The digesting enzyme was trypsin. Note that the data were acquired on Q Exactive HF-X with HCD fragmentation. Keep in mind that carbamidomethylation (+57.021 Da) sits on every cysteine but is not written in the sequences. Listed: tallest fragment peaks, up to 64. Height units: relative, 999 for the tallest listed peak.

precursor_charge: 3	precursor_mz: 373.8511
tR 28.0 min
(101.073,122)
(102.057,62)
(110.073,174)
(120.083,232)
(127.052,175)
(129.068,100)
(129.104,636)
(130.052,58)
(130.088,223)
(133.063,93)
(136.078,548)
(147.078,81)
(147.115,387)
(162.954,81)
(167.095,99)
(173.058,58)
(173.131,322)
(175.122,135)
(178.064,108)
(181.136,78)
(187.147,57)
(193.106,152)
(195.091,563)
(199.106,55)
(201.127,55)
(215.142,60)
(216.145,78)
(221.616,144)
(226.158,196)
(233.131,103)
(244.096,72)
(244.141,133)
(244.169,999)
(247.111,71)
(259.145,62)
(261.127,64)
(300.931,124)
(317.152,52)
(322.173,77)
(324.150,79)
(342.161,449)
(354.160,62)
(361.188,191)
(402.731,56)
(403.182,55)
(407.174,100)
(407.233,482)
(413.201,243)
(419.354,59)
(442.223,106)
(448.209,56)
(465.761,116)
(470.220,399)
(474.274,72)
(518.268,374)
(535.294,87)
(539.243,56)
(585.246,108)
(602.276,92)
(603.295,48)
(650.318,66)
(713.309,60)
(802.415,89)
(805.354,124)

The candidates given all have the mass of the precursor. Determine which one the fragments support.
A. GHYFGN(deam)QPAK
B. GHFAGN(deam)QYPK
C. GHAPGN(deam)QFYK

The answer is GHFAGN(deam)QYPK, option B. b and y ion matches: 2 for A, 11 for B and 2 for C.

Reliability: very high, 98%
Peak assignments: y1 (147.115), y2 (244.169), y3 (407.233), y4 (535.294), y5 (650.318), b2 (195.091), b3 (342.161), b4 (413.201), b5 (470.220), b6 (585.246), b7 (713.309), y1-H2O (129.104), y1-NH3 (130.088), y2-H2O (226.158), y4-NH3 (518.268), y5-NH3(2+) (317.152), b3-H2O (324.150), a2 (167.095), a5 (442.223), AG internal (129.068), GN(deam) internal (173.058), YP-CO internal (233.131), N(deam)Q internal (244.096), YP internal (261.127), Q immonium (101.073), H immonium (110.073), F immonium (120.083), Y immonium (136.078)